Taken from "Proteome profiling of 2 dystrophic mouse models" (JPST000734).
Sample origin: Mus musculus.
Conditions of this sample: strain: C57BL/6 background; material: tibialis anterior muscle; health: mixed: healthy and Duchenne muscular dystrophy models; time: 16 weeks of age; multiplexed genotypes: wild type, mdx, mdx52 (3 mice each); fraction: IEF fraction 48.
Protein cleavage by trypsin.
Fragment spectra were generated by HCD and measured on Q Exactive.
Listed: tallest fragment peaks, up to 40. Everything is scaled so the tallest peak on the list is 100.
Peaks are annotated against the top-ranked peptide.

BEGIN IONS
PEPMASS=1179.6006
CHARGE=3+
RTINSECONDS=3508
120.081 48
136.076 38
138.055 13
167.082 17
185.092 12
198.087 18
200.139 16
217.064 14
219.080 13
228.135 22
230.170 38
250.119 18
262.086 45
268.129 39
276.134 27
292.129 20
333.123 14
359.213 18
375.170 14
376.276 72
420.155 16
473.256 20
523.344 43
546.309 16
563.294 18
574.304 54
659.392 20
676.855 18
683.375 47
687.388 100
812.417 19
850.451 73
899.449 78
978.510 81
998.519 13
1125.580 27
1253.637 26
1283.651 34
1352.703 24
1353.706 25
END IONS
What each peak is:
b4: 687.388
b6: 978.510
y5: 899.449
b5: 850.451
y1: 376.276
b3: 574.304
F immonium: 120.081
y3: 683.375
int. M[Oxidation]N: 262.086
y2: 523.344
intact tag: 230.170
Y immonium: 136.076
y9: 1283.651
int. QF: 276.134
b7: 1125.580
b8: 1253.637
b9 isotope: 1353.706
b9: 1352.703
int. QV: 228.135
b2: 473.256
a4: 659.392
int. YQ: 292.129
y4: 812.417
b1: 359.213
int. PS-H2O: 167.082
int. SAM[Oxidation]N: 420.155
int. QV-CO: 200.139
a3: 546.309
int. M[Oxidation]NI: 375.170
int. AM[Oxidation]N: 333.123
y6: 998.519
int. AM[Oxidation]: 219.080
int. PS: 185.092
Putative peptide: [TMT6plex]-ENTLYQFQVSAM[Oxidation]NIAGLGAPSTVSEC[Carbamidomethyl]FK[TMT6plex]
How sure: secure, 99%
Modified residues: a TMT 6/10/11-plex tag on the N-terminus, oxidation on M12, carbamidomethylation on C26 and a TMT 6/10/11-plex tag on K28 | Elemental formula: C150[13C]8H248N36[15N]2O49S2 | Calculated mass: 3535.7733 Da | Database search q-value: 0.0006 | Protein: Myomesin-1 (Myom1, Q62234)